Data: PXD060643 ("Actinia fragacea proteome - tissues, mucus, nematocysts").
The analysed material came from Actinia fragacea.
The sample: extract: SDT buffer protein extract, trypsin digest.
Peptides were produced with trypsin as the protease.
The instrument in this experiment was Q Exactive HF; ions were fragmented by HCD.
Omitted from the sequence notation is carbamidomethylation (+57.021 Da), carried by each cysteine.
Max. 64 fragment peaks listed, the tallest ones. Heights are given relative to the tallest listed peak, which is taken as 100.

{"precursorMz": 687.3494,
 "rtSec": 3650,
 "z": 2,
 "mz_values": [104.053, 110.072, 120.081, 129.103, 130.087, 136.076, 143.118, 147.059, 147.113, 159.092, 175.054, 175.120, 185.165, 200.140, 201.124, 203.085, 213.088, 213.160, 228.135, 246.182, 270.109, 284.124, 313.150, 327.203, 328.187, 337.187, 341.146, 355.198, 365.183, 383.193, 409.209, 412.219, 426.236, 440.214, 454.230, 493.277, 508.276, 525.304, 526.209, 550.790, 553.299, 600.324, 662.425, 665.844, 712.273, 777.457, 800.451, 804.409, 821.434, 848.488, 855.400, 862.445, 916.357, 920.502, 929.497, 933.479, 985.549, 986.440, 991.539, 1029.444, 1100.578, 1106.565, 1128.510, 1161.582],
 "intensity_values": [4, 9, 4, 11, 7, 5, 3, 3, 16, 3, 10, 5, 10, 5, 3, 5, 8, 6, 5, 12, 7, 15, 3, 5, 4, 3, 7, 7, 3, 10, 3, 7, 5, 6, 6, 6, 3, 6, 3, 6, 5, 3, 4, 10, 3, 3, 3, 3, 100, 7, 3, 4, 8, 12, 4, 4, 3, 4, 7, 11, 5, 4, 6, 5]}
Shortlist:
1. [+43.0058]-MVDHADFGLVVK | 90%
Modifications: carbamylation on the N-terminus
Precursor mass error: +2.4 ppm
Cleavages seen: 10 of 11
Measured neutral mass: 1372.684 Da
Stretches of unproven order: F7-G8
Interpreted peaks: 147.113 (y1), 246.182 (y2), 662.425 (y6), 777.457 (y7), 848.488 (y8), 985.549 (y9), 493.277 (y9++), 1100.578 (y10), 550.790 (y10++), 600.324 (y11++), 175.054 (b1), 526.209 (b4), 712.273 (b6), 916.357 (b8), 1029.444 (b9), 1128.510 (b10), 129.103 (y1-H2O), 130.087 (y1-NH3), 147.059 (a1), 104.053 (immonium M), 110.072 (immonium H), 120.081 (immonium F)